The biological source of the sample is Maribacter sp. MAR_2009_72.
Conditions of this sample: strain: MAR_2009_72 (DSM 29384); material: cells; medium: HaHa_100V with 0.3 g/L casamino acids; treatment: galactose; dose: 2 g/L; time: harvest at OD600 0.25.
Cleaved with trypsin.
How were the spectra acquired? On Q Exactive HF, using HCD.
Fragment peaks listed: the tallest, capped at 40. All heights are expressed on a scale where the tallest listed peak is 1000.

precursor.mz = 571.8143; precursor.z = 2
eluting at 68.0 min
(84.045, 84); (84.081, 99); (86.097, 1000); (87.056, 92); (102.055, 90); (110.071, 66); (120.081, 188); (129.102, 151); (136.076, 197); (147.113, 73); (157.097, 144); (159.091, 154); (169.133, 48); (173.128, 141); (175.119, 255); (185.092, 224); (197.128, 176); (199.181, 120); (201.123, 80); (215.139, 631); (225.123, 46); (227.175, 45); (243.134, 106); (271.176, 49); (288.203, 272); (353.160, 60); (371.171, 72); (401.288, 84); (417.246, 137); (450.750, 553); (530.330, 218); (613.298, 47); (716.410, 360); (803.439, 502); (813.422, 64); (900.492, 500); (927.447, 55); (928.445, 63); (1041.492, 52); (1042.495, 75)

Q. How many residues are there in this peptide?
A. Residue count: 9.

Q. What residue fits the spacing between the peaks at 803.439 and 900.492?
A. The two peaks differ by 97.053; this matches proline (P), residue mass 97.053.

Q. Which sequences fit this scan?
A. ELPSWLEIR - 99%

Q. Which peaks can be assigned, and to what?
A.
m/z 84.045: Imm-E-H2O
m/z 86.097: Imm-L/I
m/z 102.055: a1
m/z 157.097: internal PS-CO
m/z 159.091: Imm-W
m/z 175.119: y1
m/z 185.092: internal PS
m/z 215.139: a2
m/z 225.123: b2-H2O
m/z 243.134: b2
m/z 271.176: y2-NH3
m/z 288.203: y2
m/z 353.160: internal PSW-H2O
m/z 371.171: internal PSW
m/z 417.246: y3
m/z 450.750: y7++
m/z 530.330: y4
m/z 613.298: b5
m/z 716.410: y5
m/z 803.439: y6
m/z 900.492: y7